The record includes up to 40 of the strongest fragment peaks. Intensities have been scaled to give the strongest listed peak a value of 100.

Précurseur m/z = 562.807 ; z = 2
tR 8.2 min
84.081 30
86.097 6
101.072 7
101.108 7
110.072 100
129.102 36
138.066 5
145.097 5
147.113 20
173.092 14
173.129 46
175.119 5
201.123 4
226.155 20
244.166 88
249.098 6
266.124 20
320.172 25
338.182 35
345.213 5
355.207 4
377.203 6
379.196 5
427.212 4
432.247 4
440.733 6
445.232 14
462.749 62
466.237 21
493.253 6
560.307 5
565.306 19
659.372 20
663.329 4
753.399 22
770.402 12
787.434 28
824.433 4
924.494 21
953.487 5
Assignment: SLHQVQSTPK (very high, 99%)
Chemical formula: C48H81N15O16; Calculated mass: 1123.5986 Da; Explained intensity: 86%; Cleavages seen: 8 of 9; Protein match: Heme exporter protein C (ccmC, Q1D7B8); Protein positions: 166-175; Species: Myxococcus xanthus; Precursor neutral mass: 1123.599 Da; Residues the ladder does not order: S1-L2
Labelled peaks: 147.113 (y1), 244.166 (y2), 345.213 (y3), 432.247 (y4), 560.307 (y5), 659.372 (y6), 787.434 (y7), 924.494 (y8), 462.749 (y8(2+)), 201.123 (b2), 338.182 (b3), 466.237 (b4), 565.306 (b5), 129.102 (y1-H2O), 226.155 (y2-H2O), 770.402 (y7-NH3), 320.172 (b3-H2O), 173.129 (a2), 266.124 (internal-HQ), 493.253 (internal-HQVQ), 84.081 (imm. K-NH3), 86.097 (imm. L/I), 101.072 (imm. Q), 101.108 (imm. K), 110.072 (imm. H)

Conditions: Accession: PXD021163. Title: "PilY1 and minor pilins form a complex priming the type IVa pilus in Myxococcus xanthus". The sample originates from Myxococcus xanthus DK 1622. Sample conditions: strain: DK1622 derivative. Proteolysis was carried out with trypsin. The data come from Q Exactive.